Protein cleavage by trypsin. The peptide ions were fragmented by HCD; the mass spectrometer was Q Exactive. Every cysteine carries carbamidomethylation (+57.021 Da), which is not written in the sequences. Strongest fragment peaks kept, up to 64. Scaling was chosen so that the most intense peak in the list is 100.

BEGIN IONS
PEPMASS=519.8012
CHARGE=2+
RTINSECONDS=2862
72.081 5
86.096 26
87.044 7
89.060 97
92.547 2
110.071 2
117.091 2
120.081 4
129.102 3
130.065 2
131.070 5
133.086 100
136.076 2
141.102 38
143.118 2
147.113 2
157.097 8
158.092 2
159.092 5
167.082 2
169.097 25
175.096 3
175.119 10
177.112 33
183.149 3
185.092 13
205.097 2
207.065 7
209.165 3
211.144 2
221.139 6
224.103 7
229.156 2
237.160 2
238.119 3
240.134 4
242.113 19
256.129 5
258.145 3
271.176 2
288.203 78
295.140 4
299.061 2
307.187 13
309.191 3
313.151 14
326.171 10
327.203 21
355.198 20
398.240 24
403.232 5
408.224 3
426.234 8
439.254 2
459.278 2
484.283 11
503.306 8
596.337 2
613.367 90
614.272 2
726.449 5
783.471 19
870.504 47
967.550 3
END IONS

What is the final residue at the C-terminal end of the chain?
Arginine [R].

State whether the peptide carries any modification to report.
No modifications to list.

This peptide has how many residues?
Peptide length = 10 residues.

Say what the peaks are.
ion	m/z
y1	175.119
y2	288.203
y3	403.232
y5	613.367
y5 2+	307.187
y6	726.449
y7	783.471
y8	870.504
y9	967.550
y9 2+	484.283
b2	169.097
b3	256.129
b4	313.151
b5	426.234
y1-NH3	158.092
y2-NH3	271.176
y5-NH3	596.337
b3-H2O	238.119
b4-H2O	295.140
b5-H2O	408.224
a2	141.102
a5	398.240
PS-CO internal	157.097
PS-H2O internal	167.082
LP-CO internal	183.149
PS internal	185.092
LP internal	211.144
PSG-H2O internal	224.103
SGL-H2O internal	240.134
PSG internal	242.113
SGL internal	258.145
PID internal	326.171
PSGL internal	355.198
LPID internal	439.254
imm L/I	86.096

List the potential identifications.
- APSGLPIDLR (0.99)